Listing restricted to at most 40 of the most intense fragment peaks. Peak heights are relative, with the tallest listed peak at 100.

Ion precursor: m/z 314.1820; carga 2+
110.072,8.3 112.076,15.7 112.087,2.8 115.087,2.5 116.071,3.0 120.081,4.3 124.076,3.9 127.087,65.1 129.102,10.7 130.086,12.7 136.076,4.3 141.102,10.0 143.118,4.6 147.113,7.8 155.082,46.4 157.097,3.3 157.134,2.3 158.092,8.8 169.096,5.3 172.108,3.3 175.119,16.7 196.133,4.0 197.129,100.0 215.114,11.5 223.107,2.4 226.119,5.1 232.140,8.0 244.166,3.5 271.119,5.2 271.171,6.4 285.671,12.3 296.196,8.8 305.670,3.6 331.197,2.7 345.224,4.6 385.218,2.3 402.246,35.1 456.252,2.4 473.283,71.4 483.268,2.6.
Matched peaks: 175.119 is y1 +R, 232.140 is y2 +G, 345.224 is y3 +I, 402.246 is y4 +G, 473.283 is y5 +A, 285.671 is y6(2+) +P, 155.082 is b2 +GP, 226.119 is b3 +A, 158.092 is y1-NH3, 215.114 is y2-NH3, 385.218 is y4-NH3, 456.252 is y5-NH3, 127.087 is a2, 305.670 is p-NH3(2+), 141.102 is int(PA-CO), 169.096 is int(PA), 112.087 is Imm-R-NH3
First choice: GPAGIGR
Match confidence: 0.99
Mods: none
Chemical formula: C26H46N10O8
Error: -0.9 ppm
Cleavages seen: 6 of 6
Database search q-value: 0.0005
Precursor neutral mass: 626.349 Da

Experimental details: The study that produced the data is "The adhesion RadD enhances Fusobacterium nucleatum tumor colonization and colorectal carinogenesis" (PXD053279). Organism(s): Homo sapiens. Experimental condition: strain: HCT116 (prey membrane proteins); material: streptavidin pull-down eluate; genotype: radD deletion F. nucleatum bait; treatment: bait: biotinylated F. nucleatum membrane proteins. Protease for the digest: trypsin. Measured on Q Exactive HF (HCD).